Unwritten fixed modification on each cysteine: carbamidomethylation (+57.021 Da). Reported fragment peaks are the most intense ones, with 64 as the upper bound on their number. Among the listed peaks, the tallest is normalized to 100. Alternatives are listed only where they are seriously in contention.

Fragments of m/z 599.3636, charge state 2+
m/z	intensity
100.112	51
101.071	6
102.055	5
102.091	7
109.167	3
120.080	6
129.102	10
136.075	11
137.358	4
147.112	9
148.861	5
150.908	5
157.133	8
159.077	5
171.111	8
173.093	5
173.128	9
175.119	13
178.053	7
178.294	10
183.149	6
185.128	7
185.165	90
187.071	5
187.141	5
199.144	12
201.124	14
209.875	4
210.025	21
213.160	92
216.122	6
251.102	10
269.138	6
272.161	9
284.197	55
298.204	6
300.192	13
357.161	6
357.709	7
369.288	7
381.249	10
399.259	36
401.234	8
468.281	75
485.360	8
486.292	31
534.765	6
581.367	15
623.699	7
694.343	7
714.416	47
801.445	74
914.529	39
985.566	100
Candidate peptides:
1. IVAISPTVLER, near certain
PTMs: none
Molecular formula: C54H96N14O16
Backbone bonds with an ion: 6 of 10
Neutral mass: 1196.713 Da
Order not fixed by the main ion series: I1-V2, T7-E10
Annotated peaks:
102.055 imm(E)
157.133 internal-AI-CO
171.111 internal-VA
173.128 internal-IS-CO
175.119 y1
185.128 internal-AI
185.165 a2
201.124 internal-IS
213.160 b2
272.161 internal-AIS
284.197 b3
357.709 y6++
581.367 b6
714.416 y6
801.445 y7
914.529 y8
985.566 y9

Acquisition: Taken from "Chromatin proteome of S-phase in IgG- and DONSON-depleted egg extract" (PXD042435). This sample is of Xenopus laevis origin. Recorded for this sample: material: egg extract replicating chromatin; fraction: band 02. The digesting enzyme was trypsin. Source instrument: Orbitrap Fusion Lumos.